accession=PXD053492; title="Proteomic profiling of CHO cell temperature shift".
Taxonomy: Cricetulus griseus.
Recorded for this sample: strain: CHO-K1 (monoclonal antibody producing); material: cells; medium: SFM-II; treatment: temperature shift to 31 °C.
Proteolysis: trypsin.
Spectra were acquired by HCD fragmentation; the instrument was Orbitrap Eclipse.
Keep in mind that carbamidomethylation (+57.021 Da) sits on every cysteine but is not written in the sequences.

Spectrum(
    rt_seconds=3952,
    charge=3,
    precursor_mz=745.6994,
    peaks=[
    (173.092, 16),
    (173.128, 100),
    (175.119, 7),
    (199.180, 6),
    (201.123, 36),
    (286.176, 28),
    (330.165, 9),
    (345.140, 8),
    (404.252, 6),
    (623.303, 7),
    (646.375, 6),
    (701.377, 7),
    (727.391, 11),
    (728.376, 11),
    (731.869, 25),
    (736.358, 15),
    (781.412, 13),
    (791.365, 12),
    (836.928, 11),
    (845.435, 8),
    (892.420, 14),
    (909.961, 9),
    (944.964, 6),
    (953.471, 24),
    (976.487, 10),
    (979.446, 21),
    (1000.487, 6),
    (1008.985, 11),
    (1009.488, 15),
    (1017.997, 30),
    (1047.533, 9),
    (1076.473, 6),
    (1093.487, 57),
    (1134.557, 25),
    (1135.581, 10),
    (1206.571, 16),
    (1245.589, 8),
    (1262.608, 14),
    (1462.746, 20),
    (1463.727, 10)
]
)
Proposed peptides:
  SLESEQVSLQSANSELEKEK, probability 0.99
Precursor error: -6.7 ppm | Intensity explained: 62% | Observed mass: 2234.076 Da
Matched peaks: 173.128: a2+; 201.123: b2+; 1017.997: y18++; 731.869: y13++; 1134.557: y10+; 953.471: y17++; 1462.746: y13+; 1009.488: y18-NH3++; 1262.608: y11+; 781.412: y14++; 836.928: y15-NH3++; 1008.985: y18-H2O++; 976.487: y8+; 330.165: b3+; 909.961: y16++; 1047.533: y9+; 345.140: int(SEQ); 845.435: y15++; 1245.589: y11-NH3+; 623.303: y11-NH3++; 404.252: y3+; 944.964: y17-NH3++; 646.375: y5+
Apparently also in the isolation window: TALINSTGEEVAMR/2 at m/z 746.37, with 173.092: b2+; 175.119: y1+; 286.176: b3+; 701.377: b7+; 791.365: y7+; 892.420: y8+; 979.446: y9+; 1093.487: y10+; 1206.571: y11+